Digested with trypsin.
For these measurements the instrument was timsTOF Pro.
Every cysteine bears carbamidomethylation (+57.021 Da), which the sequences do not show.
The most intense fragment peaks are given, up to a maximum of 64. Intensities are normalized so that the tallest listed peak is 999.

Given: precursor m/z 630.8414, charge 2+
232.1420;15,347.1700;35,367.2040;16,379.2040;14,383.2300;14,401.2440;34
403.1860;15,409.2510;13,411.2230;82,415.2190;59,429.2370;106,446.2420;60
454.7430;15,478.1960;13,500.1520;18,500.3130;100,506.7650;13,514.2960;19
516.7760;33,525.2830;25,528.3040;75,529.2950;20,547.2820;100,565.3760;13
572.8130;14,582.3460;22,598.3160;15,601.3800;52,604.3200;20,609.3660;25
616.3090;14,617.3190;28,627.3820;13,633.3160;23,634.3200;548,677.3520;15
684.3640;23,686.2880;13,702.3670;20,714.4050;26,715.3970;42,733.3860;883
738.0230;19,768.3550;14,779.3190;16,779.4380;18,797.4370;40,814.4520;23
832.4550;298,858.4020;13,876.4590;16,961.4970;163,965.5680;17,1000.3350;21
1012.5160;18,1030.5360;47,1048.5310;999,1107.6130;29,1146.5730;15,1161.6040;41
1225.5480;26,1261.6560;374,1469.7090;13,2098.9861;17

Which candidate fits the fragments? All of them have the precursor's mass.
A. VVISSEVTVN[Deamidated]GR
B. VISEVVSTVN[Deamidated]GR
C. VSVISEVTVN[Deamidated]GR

B.

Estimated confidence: near certain
Identified fragments: 232.1420 -> y2, 347.1700 -> y3, 401.2440 -> a4, 403.1860 -> int(STVN[Deamidated]), 411.2230 -> b4-H2O, 415.2190 -> int(SEVV), 429.2370 -> b4, 446.2420 -> y4, 500.3130 -> a5, 528.3040 -> b5, 547.2820 -> y5, 609.3660 -> b6-H2O, 616.3090 -> y6-H2O, 627.3820 -> b6, 634.3200 -> y6, 714.4050 -> b7, 733.3860 -> y7, 797.4370 -> b8-H2O, 814.4520 -> y8-H2O, 832.4550 -> y8, 961.4970 -> y9, 1012.5160 -> b10-NH3, 1030.5360 -> y10-H2O, 1048.5310 -> y10, 1161.6040 -> y11